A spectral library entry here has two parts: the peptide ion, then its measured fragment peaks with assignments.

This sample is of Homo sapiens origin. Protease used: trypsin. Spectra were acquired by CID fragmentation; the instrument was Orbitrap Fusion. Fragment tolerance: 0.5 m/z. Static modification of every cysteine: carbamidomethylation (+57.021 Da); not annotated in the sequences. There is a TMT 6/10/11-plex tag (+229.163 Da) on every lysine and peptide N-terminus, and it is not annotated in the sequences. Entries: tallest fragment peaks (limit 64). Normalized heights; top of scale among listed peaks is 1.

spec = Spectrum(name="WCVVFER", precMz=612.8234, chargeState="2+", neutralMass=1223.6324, moz=np.array([230.2,376.2,388.2,416.2,434.2,451.3,489.4,501.0,504.8,544.5,550.4,563.4,567.3,569.7,573.1,574.3,576.6,578.2,579.3,581.4,583.3,584.1,586.1,589.8,592.0,594.7,595.6,596.7,598.1,599.2,600.9,601.9,603.9,605.4,606.8,621.2,647.4,652.2,675.3,681.3,691.4,722.3,731.3,734.3,735.3,760.6,761.4,774.5,796.0,796.8,809.2,810.4,839.2,840.2,921.2,922.4,995.1,1050.3,1066.2,1067.1,1068.3,1069.3,1070.2,1071.3]), I=np.array([0.27,0.25,0.14,0.23,0.18,0.11,0.14,0.09,0.15,0.16,0.22,0.10,0.18,0.15,0.13,0.22,0.38,0.18,0.12,0.20,0.11,0.19,0.11,0.12,0.62,0.18,0.10,0.29,1.00,0.12,0.27,0.22,0.84,0.13,0.23,0.12,0.13,0.11,0.49,0.28,0.10,0.09,0.09,0.10,0.11,0.14,0.10,0.94,0.11,0.33,0.40,0.11,0.20,0.10,0.39,0.09,0.21,0.73,0.27,0.34,0.43,0.19,0.31,0.10]), label=["","","a1","b1","","y3","","","","","","","","","","","","","","","","","","","","","","","","","","","prec-H2O(2+)","","","","a3","","b3","","","","","","","","","b4","","","y6","","","","b5","b5 13C","","b6","","","","","",""])
Confidence in the match: almost certain

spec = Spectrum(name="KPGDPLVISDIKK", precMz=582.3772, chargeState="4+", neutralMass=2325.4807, moz=np.array([230.2,280.3,294.5,376.3,377.3,380.4,392.9,424.0,428.2,428.9,448.5,475.2,481.2,490.4,516.4,525.0,526.3,530.2,534.1,537.1,542.9,543.8,547.8,556.0,559.1,561.3,562.5,563.5,564.9,566.6,568.1,569.3,569.9,570.8,571.7,572.4,573.7,575.4,576.3,587.2,602.8,607.1,630.9,631.7,639.9,640.6,650.6,672.2,684.1,685.2,687.9,693.8,699.4,700.3,718.3,724.4,726.8,736.2,741.0,794.9,796.0,813.4,870.1,871.0]), I=np.array([0.02,0.02,0.04,0.03,0.01,0.02,0.02,0.17,0.03,0.97,0.02,0.01,0.01,0.01,0.02,0.07,0.02,0.01,0.05,0.02,0.02,0.01,0.01,0.04,0.01,0.10,0.02,0.01,0.04,0.20,0.06,0.01,0.01,0.03,0.03,0.01,0.11,0.01,0.02,0.02,0.01,0.01,0.04,0.03,0.01,0.02,0.01,0.02,0.01,0.01,0.01,0.01,0.01,0.03,0.02,0.15,0.01,1.00,0.09,0.02,0.01,0.02,0.02,0.03]), label=["","","","y1","y1 13C","","","y3(2+)","","b4(2+)","","","","","","","","","b6(2+)","","","","","","","","","","","","","","","","","","","","","","","","","","","","","","","","","","","","","b3-NH3","","y9(2+)","b10(2+)","","","","",""])
Confidence in the match: almost certain

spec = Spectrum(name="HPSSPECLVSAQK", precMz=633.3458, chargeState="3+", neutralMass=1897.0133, moz=np.array([230.3,331.8,350.3,367.3,376.4,377.4,381.3,432.8,461.1,467.3,475.4,486.2,487.5,489.7,503.6,504.4,505.6,512.9,523.9,536.8,551.1,555.4,569.6,574.3,575.4,576.5,580.0,583.5,588.6,594.7,597.7,601.3,604.9,607.2,610.0,612.4,615.4,616.6,619.0,621.8,624.4,644.3,645.4,647.2,653.5,661.2,662.6,666.4,674.6,689.1,698.0,699.5,706.5,743.4,747.2,753.2,761.5,762.3,766.6,770.3,862.4,864.4,870.1,1137.1]), I=np.array([0.03,0.03,0.03,0.03,0.33,0.03,0.02,0.03,0.02,0.03,0.03,0.02,0.04,0.02,0.03,0.32,0.05,0.14,0.13,0.04,0.02,0.10,0.69,0.02,0.21,0.05,0.06,0.10,0.04,0.02,0.12,0.24,0.13,0.03,0.03,0.18,0.04,0.09,0.84,0.08,0.06,0.04,0.04,0.02,0.27,0.03,1.00,0.03,0.03,0.66,0.13,0.05,0.04,0.02,0.02,0.03,0.32,0.19,0.04,0.02,0.03,0.03,0.03,0.03]), label=["","y4(2+)","","b1","y1","y1 13C","y5(2+)","b6(2+)","","","","","","","","y2","y2 13C","b7(2+)","","","","","b8(2+)","","y3","y3 13C","","","","","","","","","","","","","b9(2+)","","","","","","b10-H2O(2+)","","b10(2+) or y4","","y10(2+)","b11-H2O(2+)","b11(2+)","","","","","","y5","y5 13C","y12(2+)","","","b6","",""])
Confidence in the match: almost certain